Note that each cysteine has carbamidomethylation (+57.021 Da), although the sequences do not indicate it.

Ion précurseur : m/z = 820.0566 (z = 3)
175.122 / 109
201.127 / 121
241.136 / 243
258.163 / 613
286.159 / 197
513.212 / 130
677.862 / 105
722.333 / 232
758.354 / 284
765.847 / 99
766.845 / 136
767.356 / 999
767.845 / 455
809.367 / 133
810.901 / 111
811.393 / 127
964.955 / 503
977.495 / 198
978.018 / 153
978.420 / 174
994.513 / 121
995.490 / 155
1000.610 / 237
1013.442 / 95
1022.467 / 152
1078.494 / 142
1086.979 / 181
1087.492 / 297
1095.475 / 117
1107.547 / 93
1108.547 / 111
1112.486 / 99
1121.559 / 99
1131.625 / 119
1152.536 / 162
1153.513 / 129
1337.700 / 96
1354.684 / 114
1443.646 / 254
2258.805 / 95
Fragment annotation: 175.122 [y_1 +R] | 1152.536 [y_10] | 1443.646 [y_13 +PGH] | 722.333 [y_13^2] | 765.847 [y_14^2 +S] | 809.367 [y_15^2 +S] | 964.955 [y_18^2 +PTL] | 1022.467 [y_19^2 +D] | 1086.979 [y_20^2 +E] | 286.159 [b_2 +WV] | 1013.442 [y_19-H2O^2] | 1078.494 [y_20-NH3^2] | 258.163 [a_2]
Leading candidate: WVEDPTLSSPGHWSSAGCETVR
Reliability: good
Chemical formula: C106H156N30O36S | Precursor error: +18.7 ppm | Intensity explained: 36% | Bonds covered: 8 of 21 | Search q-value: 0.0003 | Protein: Adhesion G-protein coupled receptor G1 (ADGRG1, Q9Y653) | Species: Homo sapiens | Precursor neutral mass: 2457.148 Da | Cleavage: one end was not made by the enzyme

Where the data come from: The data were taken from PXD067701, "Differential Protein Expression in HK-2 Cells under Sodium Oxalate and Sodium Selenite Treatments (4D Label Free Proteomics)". The sample was taken from Homo sapiens. Conditions of this sample: strain: HK-2; material: cells; treatment: sodium oxalate. The digestion used trypsin. The spectra come from Q Exactive, and fragmentation was by HCD.